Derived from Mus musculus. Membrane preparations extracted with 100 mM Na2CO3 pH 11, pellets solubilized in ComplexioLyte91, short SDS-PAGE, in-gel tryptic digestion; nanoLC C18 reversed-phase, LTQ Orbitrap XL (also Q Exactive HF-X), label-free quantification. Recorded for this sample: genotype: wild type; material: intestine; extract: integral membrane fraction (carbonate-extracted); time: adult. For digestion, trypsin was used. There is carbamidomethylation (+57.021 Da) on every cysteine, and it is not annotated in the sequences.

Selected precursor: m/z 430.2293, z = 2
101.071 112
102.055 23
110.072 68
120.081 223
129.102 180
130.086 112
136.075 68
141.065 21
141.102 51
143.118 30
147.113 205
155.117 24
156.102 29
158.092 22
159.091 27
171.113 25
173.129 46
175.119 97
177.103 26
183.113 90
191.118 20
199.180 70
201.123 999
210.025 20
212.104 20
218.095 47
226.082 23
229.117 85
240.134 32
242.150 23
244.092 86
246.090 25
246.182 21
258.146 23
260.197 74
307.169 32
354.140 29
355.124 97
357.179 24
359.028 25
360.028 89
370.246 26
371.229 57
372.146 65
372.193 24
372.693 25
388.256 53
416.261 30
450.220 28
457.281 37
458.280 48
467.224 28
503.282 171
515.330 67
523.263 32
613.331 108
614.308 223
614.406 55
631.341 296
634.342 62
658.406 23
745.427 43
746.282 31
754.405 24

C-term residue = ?
That is lysine (K).

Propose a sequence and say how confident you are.
DLQDQLK
Match probability: 99%

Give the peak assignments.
[(147.113, "y1"), (260.197, "y2"), (388.256, "y3"), (503.282, "y4"), (631.341, "y5"), (229.117, "b2"), (357.179, "b3"), (129.102, "y1-H2O"), (130.086, "y1-NH3"), (370.246, "y3-H2O"), (371.229, "y3-NH3"), (613.331, "y5-H2O"), (614.308, "y5-NH3"), (307.169, "y5-H2O^2+"), (201.123, "a2"), (242.150, "LQ internal"), (244.092, "QD internal"), (101.071, "imm Q")]

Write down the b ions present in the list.
b2 and b3.